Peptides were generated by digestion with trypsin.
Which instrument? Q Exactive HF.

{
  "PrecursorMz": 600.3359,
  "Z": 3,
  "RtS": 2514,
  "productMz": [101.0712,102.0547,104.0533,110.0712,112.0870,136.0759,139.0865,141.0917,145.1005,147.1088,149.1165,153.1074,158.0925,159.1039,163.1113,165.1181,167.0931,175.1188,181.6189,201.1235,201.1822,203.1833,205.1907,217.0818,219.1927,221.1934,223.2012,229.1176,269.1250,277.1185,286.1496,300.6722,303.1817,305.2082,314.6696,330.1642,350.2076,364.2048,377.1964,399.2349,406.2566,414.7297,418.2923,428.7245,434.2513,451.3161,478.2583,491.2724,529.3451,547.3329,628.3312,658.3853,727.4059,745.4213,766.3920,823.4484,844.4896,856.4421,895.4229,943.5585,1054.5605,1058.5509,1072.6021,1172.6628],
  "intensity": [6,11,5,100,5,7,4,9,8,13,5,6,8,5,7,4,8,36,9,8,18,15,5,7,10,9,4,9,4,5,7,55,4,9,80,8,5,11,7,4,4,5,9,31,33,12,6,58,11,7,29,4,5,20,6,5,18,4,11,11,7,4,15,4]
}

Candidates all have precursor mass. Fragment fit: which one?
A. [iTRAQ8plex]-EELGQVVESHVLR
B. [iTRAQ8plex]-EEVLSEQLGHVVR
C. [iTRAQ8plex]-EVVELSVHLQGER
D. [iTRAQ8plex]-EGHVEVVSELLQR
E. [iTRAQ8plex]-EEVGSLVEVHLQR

The answer is D, [iTRAQ8plex]-EGHVEVVSELLQR. In terms of matched b and y ions, the counts are 2 for A, 2 for B, 2 for C, 17 for D and 3 for E.

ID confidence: 99%
Peak annotations: imm(Q) at 101.0712, imm(E) at 102.0547, imm(H) at 110.0712, imm(R-NH3) at 112.0870, y1-NH3 at 158.0925, y1 at 175.1188, internal-VE-CO at 201.1235, internal-SE at 217.0818, internal-VE at 229.1176, y2-NH3 at 286.1496, y2 at 303.1817, b3++ at 314.6696, internal-SEL at 330.1642, b4++ at 364.2048, y3-NH3 at 399.2349, a1 at 406.2566, b5++ at 428.7245, b1 at 434.2513, b6++ at 478.2583, b2 at 491.2724, y4 at 529.3451, b3 at 628.3312, y5 at 658.3853, b4 at 727.4059, y6 at 745.4213, y7 at 844.4896, b5 at 856.4421, y8 at 943.5585, y9 at 1072.6021